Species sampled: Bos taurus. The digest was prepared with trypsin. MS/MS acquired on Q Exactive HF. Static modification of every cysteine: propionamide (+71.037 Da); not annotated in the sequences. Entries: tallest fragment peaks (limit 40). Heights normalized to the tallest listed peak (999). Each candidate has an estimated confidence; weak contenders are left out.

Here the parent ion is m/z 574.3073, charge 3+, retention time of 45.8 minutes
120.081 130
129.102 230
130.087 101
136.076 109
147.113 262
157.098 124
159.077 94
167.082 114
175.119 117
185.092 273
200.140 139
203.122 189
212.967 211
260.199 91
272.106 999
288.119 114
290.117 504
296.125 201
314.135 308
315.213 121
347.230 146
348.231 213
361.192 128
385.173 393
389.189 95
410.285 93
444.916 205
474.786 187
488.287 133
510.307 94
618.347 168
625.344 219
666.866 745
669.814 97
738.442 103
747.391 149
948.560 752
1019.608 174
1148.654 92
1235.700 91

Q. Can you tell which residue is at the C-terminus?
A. K (lysine).

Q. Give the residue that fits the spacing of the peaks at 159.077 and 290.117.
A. The step is 131.040; methionine (M) has residue mass 131.040 and matches it.

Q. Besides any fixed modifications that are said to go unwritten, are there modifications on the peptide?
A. None to report.

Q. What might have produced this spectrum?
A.
- GTMVPSEAPLLHNQVK, 99%

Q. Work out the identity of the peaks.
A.
129.102	y1-H2O
130.087	y1-NH3
147.113	y1
157.098	int. PS-CO
159.077	b2
167.082	int. PS-H2O
185.092	int. PS
272.106	b3-H2O
288.119	int. SEA
290.117	b3
296.125	int. PSE-H2O
314.135	int. PSE
361.192	a4
385.173	int. PSEA
389.189	b4
474.786	y8^2
488.287	y4
510.307	y9^2
618.347	y11^2
625.344	y5
666.866	y12^2
948.560	y8
1019.608	y9
1148.654	y10

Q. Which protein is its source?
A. Large ribosomal subunit protein uL24m (MRPL24, Q3SYS0), residues 106 to 121.

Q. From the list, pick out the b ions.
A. b2, b3 and b4.

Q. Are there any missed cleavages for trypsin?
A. None were missed.